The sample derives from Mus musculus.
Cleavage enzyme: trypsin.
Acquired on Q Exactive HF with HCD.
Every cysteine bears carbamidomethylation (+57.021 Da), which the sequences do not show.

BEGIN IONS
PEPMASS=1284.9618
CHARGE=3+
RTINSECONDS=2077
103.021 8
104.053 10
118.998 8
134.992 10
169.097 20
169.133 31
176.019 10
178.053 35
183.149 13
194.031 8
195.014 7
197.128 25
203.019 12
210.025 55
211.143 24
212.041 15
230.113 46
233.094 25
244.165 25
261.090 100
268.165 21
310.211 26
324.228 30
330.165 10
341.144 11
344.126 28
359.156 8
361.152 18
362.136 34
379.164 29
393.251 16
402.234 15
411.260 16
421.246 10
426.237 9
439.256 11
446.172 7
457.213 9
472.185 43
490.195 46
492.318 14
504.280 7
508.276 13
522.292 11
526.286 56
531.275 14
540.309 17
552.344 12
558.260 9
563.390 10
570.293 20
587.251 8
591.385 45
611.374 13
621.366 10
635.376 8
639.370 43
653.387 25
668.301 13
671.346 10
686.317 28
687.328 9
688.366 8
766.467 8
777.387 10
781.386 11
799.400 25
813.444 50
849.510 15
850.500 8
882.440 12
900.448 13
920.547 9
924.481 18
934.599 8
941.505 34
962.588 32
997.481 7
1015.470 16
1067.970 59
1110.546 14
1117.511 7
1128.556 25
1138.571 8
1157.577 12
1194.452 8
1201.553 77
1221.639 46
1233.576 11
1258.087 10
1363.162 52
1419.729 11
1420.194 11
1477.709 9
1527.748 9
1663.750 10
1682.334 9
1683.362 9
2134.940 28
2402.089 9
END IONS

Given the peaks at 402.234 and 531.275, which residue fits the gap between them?
The interval measures 129.041 and matches glutamate (E), residue mass 129.043.

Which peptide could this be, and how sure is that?
METQPVLTDLPLLPAVPMAGDCSSTATDQPGKESAPK (near certain, 99%)

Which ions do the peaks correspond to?
ion	m/z
M immonium	104.053
int. PA	169.097
int. PV-CO	169.133
int. LP-CO	183.149
int. PV	197.128
int. LP	211.143
int. TQ	230.113
a2	233.094
y2	244.165
b2	261.090
int. PAV	268.165
int. PVL	310.211
int. LPL	324.228
int. LTD	330.165
int. DQP	341.144
b3-H2O	344.126
int. ETQ	359.156
b3	362.136
y4	402.234
int. PVLT	411.260
int. TQPV	426.237
int. DLPL	439.256
b4-H2O	472.185
b4	490.195
int. PLLPA	492.318
int. PVLTD	526.286
y5	531.275
y11-H2O++	570.293
b5	587.251
int. PLLPAV	591.385
int. PVLTDL	639.370
b6-H2O	668.301
b6	686.317
b7-H2O	781.386
b7	799.400
y8	813.444
b8-H2O	882.440
b8	900.448
y9-NH3	924.481
y9	941.505
b9	1015.470
y21++	1067.970
b10-H2O	1110.546
y22++	1117.511
b10	1128.556
y11	1157.577
y24++	1201.553
y25++	1258.087
y27++	1363.162
y30++	1527.748
y16	1663.750
y33++	1682.334
y21	2134.940
y24	2402.089

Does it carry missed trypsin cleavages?
The enzyme failed to cut after K32, giving a count of 1.

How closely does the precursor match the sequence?
The calculated value is m/z 1284.9617, and the resulting error is +0.1 ppm.

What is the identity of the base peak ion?
m/z 261.090 = b2; the first 2 residues (ME), charge 1+.

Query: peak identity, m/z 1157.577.
At m/z 1157.577 the ion is y11, which denotes the last 11 residues (TDQPGKESAPK), charge 1+.